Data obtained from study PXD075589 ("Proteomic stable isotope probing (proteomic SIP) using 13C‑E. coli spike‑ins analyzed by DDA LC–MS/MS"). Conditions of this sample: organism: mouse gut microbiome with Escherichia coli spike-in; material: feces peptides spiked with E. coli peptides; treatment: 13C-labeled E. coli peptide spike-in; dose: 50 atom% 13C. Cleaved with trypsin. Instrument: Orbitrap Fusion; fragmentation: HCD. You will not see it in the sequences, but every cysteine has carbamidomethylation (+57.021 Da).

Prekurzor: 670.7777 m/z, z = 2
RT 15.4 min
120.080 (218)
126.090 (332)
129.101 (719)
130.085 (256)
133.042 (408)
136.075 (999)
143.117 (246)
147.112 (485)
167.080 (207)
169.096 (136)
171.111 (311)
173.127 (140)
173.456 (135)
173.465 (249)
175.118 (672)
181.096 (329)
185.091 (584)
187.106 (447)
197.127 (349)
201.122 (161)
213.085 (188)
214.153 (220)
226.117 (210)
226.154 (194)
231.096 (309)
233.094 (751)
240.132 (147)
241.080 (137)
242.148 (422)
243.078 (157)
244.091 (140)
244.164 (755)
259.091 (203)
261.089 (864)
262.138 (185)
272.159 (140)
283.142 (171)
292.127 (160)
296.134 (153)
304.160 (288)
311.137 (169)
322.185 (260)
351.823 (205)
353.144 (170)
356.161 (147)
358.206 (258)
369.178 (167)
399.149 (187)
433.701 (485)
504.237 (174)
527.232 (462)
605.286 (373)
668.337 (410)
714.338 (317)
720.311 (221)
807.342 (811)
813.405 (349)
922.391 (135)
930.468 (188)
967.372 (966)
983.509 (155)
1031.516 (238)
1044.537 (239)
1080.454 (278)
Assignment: EMICSDTAEER
P(correct): 0.75
Could also be: another sequence or form (0.25)
Measured neutral mass: 1339.541 Da
Marked peaks:
y8+ 967.372
b2+ 261.089
y7+ 807.342
a2+ 233.094
y1+ 175.118
imm(C(cam)) 133.042
y5+ 605.286
y2+ 304.160
y9+ 1080.454
y6+ 720.311
y4+ 504.237
b2-H2O+ 243.078
b3-H2O+ 356.161